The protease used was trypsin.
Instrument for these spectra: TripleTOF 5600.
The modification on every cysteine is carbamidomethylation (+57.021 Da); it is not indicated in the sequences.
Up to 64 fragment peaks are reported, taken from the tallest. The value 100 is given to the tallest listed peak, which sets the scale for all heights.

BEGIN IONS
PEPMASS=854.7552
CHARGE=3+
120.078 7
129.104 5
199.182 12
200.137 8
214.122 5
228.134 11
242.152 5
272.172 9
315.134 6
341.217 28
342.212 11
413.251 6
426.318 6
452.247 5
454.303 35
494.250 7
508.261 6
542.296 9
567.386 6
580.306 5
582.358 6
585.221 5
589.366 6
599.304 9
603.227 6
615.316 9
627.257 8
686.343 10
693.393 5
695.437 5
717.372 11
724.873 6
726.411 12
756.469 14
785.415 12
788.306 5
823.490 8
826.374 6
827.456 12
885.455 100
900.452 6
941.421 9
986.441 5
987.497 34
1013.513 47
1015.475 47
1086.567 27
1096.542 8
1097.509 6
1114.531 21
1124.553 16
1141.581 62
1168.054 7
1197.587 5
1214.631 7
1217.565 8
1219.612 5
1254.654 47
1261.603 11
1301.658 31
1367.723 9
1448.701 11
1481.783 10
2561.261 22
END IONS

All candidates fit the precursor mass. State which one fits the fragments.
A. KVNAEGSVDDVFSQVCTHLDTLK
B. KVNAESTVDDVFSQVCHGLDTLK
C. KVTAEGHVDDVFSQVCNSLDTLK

Result: A, KVNAEGSVDDVFSQVCTHLDTLK.

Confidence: high, 99%
What each peak is:
  342.212 b3
  413.251 b4
  494.250 y8²⁺
  542.296 b5
  589.366 y5
  599.304 b6
  686.343 b7
  724.873 y12²⁺
  726.411 y6
  785.415 b8
  827.456 y7
  900.452 b9
  987.497 y8
  1015.475 b10
  1086.567 y9
  1096.542 b11-H2O
  1097.509 b11-NH3
  1114.531 b11
  1168.054 y21²⁺
  1197.587 y10-NH3
  1214.631 y10
  1217.565 y22²⁺
  1261.603 b12
  1301.658 y11
  1448.701 y12